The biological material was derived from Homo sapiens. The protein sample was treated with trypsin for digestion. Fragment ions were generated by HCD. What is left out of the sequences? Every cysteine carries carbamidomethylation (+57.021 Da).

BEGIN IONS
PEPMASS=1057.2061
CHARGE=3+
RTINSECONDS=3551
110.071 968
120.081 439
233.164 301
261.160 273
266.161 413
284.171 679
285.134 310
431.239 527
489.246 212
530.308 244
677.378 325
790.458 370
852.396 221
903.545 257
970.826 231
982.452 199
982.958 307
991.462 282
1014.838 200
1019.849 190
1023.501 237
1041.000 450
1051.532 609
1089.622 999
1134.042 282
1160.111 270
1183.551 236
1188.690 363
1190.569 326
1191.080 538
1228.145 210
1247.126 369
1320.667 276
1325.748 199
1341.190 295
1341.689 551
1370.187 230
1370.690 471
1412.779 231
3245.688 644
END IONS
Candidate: IFNNPEHSLMGLEQFSHVWILFVFHK
Chance of being right: 0.99
Modified residues: none
Formula: C152H217N37O36S
Bond coverage: 15 of 25
Source protein: tRNA (adenine(37)-N6)-methyltransferase (TRMO, Q9BU70)
Location: 66-91
Taxon: Homo sapiens
Neutral mass: 3168.596 Da
Order not shown by the fragments: I1-F2, P5-E6, S8-M10, G11-F15, H25-K26
Annotation: 110.071 (Imm-H); 120.081 (Imm-F); 233.164 (a2); 261.160 (b2); 266.161 (y2-18); 284.171 (y2); 285.134 (int FH); 431.239 (y3); 489.246 (b4); 530.308 (y4); 677.378 (y5); 790.458 (y6); 852.396 (b7); 903.545 (y7); 982.452 (b17-18(2+)); 982.958 (b17-17(2+)); 991.462 (b17(2+)); 1041.000 (b18(2+)); 1051.532 (precursor-17(3+)); 1089.622 (y8); 1134.042 (b19(2+)); 1183.551 (b10); 1188.690 (y9); 1190.569 (b20(2+)); 1191.080 (b20(2+) 13C); 1228.145 (y20(2+)); 1247.126 (b21(2+)); 1320.667 (b22(2+)); 1325.748 (y10); 1341.190 (y22(2+)); 1341.689 (y22(2+) 13C); 1370.187 (b23(2+)); 1370.690 (b23(2+) 13C); 1412.779 (y11)